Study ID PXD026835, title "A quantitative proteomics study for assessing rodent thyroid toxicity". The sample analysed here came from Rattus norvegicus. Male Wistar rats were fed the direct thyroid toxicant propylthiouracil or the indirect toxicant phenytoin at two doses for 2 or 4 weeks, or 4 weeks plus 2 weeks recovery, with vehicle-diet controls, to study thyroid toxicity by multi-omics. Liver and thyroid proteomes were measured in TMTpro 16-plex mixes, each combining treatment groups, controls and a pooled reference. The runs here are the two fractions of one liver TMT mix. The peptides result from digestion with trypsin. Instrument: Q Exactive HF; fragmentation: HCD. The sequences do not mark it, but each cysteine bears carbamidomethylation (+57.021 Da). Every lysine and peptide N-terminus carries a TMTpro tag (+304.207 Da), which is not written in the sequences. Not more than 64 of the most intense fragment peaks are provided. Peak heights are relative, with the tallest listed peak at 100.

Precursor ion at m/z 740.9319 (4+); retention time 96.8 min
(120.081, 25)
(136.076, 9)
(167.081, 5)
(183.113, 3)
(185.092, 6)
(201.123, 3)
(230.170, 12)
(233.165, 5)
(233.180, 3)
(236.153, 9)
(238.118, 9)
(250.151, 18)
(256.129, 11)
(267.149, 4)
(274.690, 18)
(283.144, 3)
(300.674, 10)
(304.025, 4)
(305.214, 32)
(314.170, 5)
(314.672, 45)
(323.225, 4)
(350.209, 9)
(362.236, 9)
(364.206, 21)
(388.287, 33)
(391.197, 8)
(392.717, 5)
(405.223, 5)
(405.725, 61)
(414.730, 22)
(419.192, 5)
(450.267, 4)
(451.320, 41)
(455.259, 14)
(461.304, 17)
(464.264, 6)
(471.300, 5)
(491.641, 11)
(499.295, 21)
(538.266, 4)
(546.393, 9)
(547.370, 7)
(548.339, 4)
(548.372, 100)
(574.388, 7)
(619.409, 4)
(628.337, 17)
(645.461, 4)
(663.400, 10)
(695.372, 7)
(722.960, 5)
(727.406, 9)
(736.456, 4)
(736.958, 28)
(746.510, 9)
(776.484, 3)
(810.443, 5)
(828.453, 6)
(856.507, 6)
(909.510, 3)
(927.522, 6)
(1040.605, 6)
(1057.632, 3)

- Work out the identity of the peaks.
  imm(F) = 120.081, imm(Y) = 136.076, internal-PS-H2O = 167.081, internal-VT-H2O = 183.113, internal-PS = 185.092, internal-VT = 201.123, internal-PSA-H2O = 238.118, b2^2 = 250.151, internal-PSA = 256.129, y2^2 = 274.690, cleaved tag = 305.214, b3^2 = 314.672, b1 = 362.236, b4^2 = 364.206, b5-H2O^2 = 405.725, b5^2 = 414.730, internal-PSAY = 419.192, y1 = 451.320, b6-H2O^2 = 455.259, b6^2 = 464.264, a2 = 471.300, b8^3 = 491.641, b2 = 499.295, internal-LK = 546.393, y2 = 548.372, b3 = 628.337, internal-VLK = 645.461, y3 = 663.400, b4 = 727.406, b8^2 = 736.958, internal-TVLK = 746.510, y4 = 776.484, b5-H2O = 810.443, b5 = 828.453, b6-H2O = 909.510, b6 = 927.522, b7 = 1040.605

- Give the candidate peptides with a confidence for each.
  GHEVTVLKPSAYFFLDPK [confident, 99%]

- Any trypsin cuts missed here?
  No.